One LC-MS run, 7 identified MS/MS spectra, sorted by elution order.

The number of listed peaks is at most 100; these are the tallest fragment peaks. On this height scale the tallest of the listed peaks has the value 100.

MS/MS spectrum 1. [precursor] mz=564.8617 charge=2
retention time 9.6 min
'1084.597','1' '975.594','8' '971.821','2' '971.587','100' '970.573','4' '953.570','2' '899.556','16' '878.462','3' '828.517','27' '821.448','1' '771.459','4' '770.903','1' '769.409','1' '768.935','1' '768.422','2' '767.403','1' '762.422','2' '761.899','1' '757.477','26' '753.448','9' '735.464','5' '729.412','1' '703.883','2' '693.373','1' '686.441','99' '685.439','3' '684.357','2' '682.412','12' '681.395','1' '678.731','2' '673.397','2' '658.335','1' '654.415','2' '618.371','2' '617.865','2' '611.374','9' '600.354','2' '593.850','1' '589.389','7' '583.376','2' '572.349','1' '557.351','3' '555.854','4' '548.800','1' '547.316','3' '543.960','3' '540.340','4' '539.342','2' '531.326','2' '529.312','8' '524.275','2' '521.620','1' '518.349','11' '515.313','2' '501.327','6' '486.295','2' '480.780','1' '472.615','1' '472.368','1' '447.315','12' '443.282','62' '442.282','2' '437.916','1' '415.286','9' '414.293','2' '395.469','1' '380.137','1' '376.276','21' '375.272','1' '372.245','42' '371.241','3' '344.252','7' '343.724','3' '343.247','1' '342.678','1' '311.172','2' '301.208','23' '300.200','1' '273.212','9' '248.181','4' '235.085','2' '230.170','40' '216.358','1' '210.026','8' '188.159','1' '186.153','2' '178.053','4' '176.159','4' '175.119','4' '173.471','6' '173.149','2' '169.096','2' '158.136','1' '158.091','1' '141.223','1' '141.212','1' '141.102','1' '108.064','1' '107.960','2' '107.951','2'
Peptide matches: {"[TMT6plex]-AAAPAAAK[TMT6plex]": 0.99}
Monoisotopic mass: 1127.7068 Da; Share of listed intensity explained: 62%; Precursor neutral mass: 1127.709 Da
Peak assignments: y1 = 376.276, y2 = 447.315, y3 = 518.349, y4 = 589.389, y5 = 686.441, y5²⁺ = 343.724, y6 = 757.477, y7 = 828.517, b1 = 301.208, b2 = 372.245, b3 = 443.282, b4 = 540.340, b5 = 611.374, b6 = 682.412, b7 = 753.448, y3-NH3 = 501.327, a1 = 273.212, a2 = 344.252, a3 = 415.286, a5 = 583.376, a6 = 654.415, p-H2O²⁺ = 555.854, int. AP-CO = 141.102, int. AP = 169.096, int. AAPA = 311.172, whole tag = 230.170

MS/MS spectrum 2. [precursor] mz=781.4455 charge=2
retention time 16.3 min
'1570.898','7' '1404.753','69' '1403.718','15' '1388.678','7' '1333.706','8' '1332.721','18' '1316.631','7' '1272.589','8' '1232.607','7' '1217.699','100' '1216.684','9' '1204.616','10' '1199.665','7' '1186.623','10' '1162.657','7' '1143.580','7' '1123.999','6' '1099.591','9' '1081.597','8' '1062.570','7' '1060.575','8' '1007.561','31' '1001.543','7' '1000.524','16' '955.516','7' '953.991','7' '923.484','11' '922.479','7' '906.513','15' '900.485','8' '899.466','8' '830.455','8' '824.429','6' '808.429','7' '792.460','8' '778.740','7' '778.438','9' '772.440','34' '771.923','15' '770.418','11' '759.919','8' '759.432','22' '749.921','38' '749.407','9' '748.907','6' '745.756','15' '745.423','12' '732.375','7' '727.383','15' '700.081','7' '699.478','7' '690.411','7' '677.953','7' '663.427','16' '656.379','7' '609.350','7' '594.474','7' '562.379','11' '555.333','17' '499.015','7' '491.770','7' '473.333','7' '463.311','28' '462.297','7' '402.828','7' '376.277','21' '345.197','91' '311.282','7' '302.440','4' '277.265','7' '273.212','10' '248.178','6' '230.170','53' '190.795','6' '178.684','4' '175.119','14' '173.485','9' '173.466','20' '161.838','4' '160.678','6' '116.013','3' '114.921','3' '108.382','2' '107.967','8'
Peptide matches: {"[TMT6plex]-DPITNETVSK[TMT6plex]": 0.99}
Monoisotopic mass: 1560.8765 Da; Share of listed intensity explained: 45%; Precursor neutral mass: 1560.876 Da
Peak assignments: y1 = 376.277, y2 = 463.311, y3 = 562.379, y4 = 663.427, y5 = 792.460, y6 = 906.513, y7 = 1007.561, y9 = 1217.699, y9²⁺ = 609.350, b1 = 345.197, b3 = 555.333, b4 = 656.379, b5 = 770.418, b6 = 899.466, b7 = 1000.524, b8 = 1099.591, b9 = 1186.623, y9-H2O = 1199.665, p-H2O²⁺ = 772.440, whole tag = 230.170

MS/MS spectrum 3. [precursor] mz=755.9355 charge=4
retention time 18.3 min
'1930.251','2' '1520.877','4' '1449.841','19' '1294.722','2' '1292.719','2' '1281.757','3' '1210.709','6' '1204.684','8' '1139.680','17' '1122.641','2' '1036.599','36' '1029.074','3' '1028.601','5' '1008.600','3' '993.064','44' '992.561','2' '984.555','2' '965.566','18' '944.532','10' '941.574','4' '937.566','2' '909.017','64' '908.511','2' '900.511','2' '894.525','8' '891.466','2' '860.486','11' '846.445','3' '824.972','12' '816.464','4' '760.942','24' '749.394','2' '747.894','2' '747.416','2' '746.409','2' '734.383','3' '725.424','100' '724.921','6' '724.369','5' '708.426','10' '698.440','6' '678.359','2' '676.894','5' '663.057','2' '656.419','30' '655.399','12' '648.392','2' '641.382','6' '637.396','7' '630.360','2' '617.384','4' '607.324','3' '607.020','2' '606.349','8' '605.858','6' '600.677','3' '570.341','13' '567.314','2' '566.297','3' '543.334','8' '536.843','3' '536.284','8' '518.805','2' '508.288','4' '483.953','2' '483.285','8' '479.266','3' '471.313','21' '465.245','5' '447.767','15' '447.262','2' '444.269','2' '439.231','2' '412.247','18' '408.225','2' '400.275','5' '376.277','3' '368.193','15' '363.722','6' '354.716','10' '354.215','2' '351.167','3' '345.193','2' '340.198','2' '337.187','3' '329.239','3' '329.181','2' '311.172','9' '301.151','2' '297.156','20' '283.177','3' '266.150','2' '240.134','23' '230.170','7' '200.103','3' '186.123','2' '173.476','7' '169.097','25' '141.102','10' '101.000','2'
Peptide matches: {"[TMT6plex]-VAAPSAPAAAPAPAQAPAAAPTPARPGSK[TMT6plex]": 0.99}
Monoisotopic mass: 3019.6973 Da; Share of listed intensity explained: 75%; Precursor neutral mass: 3019.713 Da
Peak assignments: y1 = 376.277, y4 = 617.384, y7 = 941.574, y9 = 1139.680, y9²⁺ = 570.341, y10 = 1210.709, y10²⁺ = 605.858, y11 = 1281.757, y11²⁺ = 641.382, y12²⁺ = 676.894, y13 = 1449.841, y13²⁺ = 725.424, y13³⁺ = 483.953, y14 = 1520.877, y14²⁺ = 760.942, y15²⁺ = 824.972, y16²⁺ = 860.486, y17²⁺ = 909.017, y17³⁺ = 606.349, y18²⁺ = 944.532, y19²⁺ = 993.064, b1 = 329.239, b2 = 400.275, b3 = 471.313, b5 = 655.399, b8 = 894.525, b9 = 965.566, b10 = 1036.599, b12 = 1204.684, y9-NH3 = 1122.641, y15-NH3²⁺ = 816.464, y17-NH3²⁺ = 900.511, y19-NH3²⁺ = 984.555, b5-H2O = 637.396, b6-H2O = 708.426, a9 = 937.566, a10 = 1008.600, int. AP-CO = 141.102, int. AP = 169.097, int. AQ = 200.103, int. AAP = 240.134, int. PAP = 266.150, int. PAQ = 297.156, int. APAA = 311.172, int. APAP = 337.187, int. APAQ = 368.193, int. PAAAP = 408.225, int. PAPAQ = 465.245, int. PAPAQA = 536.284, whole tag = 230.170

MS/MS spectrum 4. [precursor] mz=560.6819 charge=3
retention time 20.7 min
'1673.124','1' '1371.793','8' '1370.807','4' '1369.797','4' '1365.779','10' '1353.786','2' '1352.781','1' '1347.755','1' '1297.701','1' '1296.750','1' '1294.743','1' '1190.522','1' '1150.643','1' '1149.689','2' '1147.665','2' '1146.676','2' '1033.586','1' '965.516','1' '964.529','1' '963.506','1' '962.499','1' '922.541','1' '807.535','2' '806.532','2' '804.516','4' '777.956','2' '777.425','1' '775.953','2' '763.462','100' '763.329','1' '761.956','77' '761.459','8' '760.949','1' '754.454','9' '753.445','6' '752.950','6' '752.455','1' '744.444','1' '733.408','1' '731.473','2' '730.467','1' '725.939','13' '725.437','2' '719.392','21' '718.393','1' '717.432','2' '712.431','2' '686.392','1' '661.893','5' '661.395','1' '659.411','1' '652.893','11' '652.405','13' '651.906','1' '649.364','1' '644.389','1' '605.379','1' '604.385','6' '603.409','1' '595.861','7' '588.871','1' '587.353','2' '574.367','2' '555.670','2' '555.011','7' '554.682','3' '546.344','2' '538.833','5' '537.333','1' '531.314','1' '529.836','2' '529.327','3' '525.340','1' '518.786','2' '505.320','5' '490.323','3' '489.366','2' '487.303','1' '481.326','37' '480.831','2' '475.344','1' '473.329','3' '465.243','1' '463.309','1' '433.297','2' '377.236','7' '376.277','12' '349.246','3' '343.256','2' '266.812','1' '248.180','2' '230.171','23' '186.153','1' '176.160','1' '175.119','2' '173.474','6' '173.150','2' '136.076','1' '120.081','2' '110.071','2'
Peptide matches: {"[TMT6plex]-FLNDK[TMT6plex]VEK[TMT6plex]": 0.99}
Monoisotopic mass: 1679.0226 Da; Share of listed intensity explained: 32%; Precursor neutral mass: 1679.024 Da
Peak assignments: y1 = 376.277, y2 = 505.320, y3 = 604.385, y4²⁺ = 481.326, y6²⁺ = 595.861, y7²⁺ = 652.405, b1 = 377.236, b2 = 490.323, b4 = 719.392, b5²⁺ = 538.833, b7²⁺ = 652.893, y2-H2O = 487.303, y3-NH3 = 587.353, y5-H2O²⁺ = 529.836, a1 = 349.246, p-H2O³⁺ = 554.682, p-NH3³⁺ = 555.011, immonium F = 120.081, whole tag = 230.171

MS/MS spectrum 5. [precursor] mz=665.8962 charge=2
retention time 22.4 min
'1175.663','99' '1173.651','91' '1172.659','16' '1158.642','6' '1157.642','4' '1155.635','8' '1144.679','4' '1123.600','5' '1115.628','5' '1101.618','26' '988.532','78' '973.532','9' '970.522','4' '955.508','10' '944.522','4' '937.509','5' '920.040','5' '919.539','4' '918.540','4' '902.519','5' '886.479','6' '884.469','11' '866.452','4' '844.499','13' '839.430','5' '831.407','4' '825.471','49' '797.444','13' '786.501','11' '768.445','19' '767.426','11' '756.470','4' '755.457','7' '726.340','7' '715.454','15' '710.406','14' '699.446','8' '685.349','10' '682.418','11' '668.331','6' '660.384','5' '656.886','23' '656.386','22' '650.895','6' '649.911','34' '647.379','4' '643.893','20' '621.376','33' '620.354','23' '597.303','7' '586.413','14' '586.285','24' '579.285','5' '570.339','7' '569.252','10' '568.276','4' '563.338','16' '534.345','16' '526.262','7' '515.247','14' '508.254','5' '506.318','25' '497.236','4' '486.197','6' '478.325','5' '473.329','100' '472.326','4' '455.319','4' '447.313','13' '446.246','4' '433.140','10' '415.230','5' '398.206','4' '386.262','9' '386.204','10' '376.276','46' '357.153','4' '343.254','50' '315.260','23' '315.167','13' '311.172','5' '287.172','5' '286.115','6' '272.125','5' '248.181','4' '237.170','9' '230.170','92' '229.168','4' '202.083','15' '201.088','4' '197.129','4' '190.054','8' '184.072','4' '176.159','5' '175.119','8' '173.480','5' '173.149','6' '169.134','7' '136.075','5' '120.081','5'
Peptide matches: {"[TMT6plex]-LYGFSSAK[TMT6plex]": 0.99}
Monoisotopic mass: 1329.7698 Da; Share of listed intensity explained: 38%; Precursor neutral mass: 1329.778 Da
Peak assignments: y1 = 376.276, y2 = 447.313, y3 = 534.345, y4 = 621.376, y5 = 768.445, y6 = 825.471, y7 = 988.532, b1 = 343.254, b2 = 506.318, b3 = 563.338, b4 = 710.406, b5 = 797.444, b6 = 884.469, b7 = 955.508, y7-H2O = 970.522, b6-H2O = 866.452, a1 = 315.260, a2 = 478.325, p-H2O²⁺ = 656.886, immonium F = 120.081, immonium Y = 136.075, whole tag = 230.170

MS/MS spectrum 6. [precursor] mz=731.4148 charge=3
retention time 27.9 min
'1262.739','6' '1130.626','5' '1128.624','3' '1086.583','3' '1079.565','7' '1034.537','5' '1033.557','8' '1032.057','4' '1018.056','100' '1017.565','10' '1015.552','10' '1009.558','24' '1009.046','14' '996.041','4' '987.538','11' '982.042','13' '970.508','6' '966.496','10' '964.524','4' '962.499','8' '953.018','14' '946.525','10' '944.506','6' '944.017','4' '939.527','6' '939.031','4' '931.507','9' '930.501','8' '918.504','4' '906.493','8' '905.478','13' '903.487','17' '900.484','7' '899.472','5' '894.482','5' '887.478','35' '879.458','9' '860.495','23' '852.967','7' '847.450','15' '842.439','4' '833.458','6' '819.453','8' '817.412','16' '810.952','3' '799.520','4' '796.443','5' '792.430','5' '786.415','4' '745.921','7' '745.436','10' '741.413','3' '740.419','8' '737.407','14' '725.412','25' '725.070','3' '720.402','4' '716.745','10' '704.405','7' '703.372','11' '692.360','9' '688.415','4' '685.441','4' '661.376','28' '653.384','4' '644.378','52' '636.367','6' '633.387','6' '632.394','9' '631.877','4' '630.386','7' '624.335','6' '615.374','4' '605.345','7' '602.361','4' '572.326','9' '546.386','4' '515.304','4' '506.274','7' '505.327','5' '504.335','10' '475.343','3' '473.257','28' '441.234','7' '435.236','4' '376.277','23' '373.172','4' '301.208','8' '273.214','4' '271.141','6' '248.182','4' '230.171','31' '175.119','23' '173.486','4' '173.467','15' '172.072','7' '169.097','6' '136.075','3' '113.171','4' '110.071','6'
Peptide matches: {"[TMT6plex]-AGDVMNIK[TMT6plex]W[Oxidation]TNTVLR": 0.95}
Monoisotopic mass: 2191.2189 Da; Share of listed intensity explained: 41%; Precursor neutral mass: 2191.223 Da
Peak assignments: y1 = 175.119, y5 = 602.361, y7 = 905.478, y8 = 1262.739, y8²⁺ = 631.877, y9²⁺ = 688.415, y10²⁺ = 745.436, y11²⁺ = 810.952, y12²⁺ = 860.495, y14²⁺ = 946.525, b1 = 301.208, b3 = 473.257, b4 = 572.326, b5 = 703.372, b6 = 817.412, b7 = 930.501, b8²⁺ = 644.378, b11²⁺ = 852.967, b12²⁺ = 903.487, b13²⁺ = 953.018, b14²⁺ = 1009.558, y7-H2O = 887.478, b12-H2O²⁺ = 894.482, b13-H2O²⁺ = 944.017, b13-NH3²⁺ = 944.506, a1 = 273.214, p-H2O³⁺ = 725.412, whole tag = 230.171, b7 isotope = 931.507

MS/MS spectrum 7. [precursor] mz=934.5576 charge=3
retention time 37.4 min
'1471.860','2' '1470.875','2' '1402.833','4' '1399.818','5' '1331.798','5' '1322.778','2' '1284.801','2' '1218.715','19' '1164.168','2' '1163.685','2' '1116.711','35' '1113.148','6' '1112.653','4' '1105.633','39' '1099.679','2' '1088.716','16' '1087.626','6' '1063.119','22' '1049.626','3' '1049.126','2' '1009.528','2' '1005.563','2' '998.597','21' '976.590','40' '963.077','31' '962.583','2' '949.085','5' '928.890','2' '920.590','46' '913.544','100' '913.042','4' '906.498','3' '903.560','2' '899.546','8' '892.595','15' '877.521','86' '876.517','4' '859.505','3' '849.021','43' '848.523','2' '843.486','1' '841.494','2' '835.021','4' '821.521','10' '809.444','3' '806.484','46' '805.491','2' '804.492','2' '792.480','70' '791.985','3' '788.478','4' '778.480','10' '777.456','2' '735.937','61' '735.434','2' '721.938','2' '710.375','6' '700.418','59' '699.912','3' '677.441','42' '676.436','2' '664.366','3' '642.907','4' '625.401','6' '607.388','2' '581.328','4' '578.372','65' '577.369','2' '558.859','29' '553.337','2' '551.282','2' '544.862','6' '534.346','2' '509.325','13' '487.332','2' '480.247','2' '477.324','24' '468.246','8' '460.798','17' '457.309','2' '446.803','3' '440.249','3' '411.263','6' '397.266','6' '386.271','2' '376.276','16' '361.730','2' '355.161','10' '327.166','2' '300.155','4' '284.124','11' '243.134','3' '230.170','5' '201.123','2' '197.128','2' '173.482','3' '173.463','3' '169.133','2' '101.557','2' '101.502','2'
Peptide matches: {"[TMT6plex]-RAPAPVVPVPADALLEVAEVTTK[TMT6plex]": 0.99}
Monoisotopic mass: 2800.6468 Da; Share of listed intensity explained: 90%; Precursor neutral mass: 2800.651 Da
Peak assignments: y1 = 376.276, y2 = 477.324, y3 = 578.372, y4 = 677.441, y5 = 806.484, y6 = 877.521, y7 = 976.590, y8 = 1105.633, y9 = 1218.715, y10 = 1331.798, y11 = 1402.833, y14²⁺ = 843.486, b1 = 386.271, b2 = 457.309, b4 = 625.401, b5²⁺ = 361.730, b6 = 821.521, b6²⁺ = 411.263, b7 = 920.590, b7²⁺ = 460.798, b8²⁺ = 509.325, b9 = 1116.711, b9²⁺ = 558.859, b10²⁺ = 607.388, b11 = 1284.801, b11²⁺ = 642.907, b12 = 1399.818, b12²⁺ = 700.418, b13 = 1470.875, b13²⁺ = 735.937, b14²⁺ = 792.480, b15²⁺ = 849.021, b16²⁺ = 913.544, b17²⁺ = 963.077, b18²⁺ = 998.597, b19²⁺ = 1063.119, b20²⁺ = 1112.653, y5-H2O = 788.478, y6-H2O = 859.505, y8-H2O = 1087.626, y21-H2O²⁺ = 1164.168, b6-NH3 = 804.492, b7-NH3 = 903.560, b9-NH3 = 1099.679, a7 = 892.595, a9 = 1088.716, p-NH3³⁺ = 928.890, int. PV-CO = 169.133, int. PV = 197.128, int. VT = 201.123, int. LE = 243.134, int. PAD = 284.124, int. DAL = 300.155, int. PADA = 355.161, int. PADAL = 468.246, int. PVPAD = 480.247, int. PVPADA = 551.282, int. PADALL = 581.328, whole tag = 230.170, b20²⁺ isotope = 1113.148

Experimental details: This one is from Chlamydomonas reinhardtii. Sample details: material: extracellular vesicles from culture medium. Protease used: trypsin. The peptide ions were fragmented by HCD; the mass spectrometer was Orbitrap Fusion.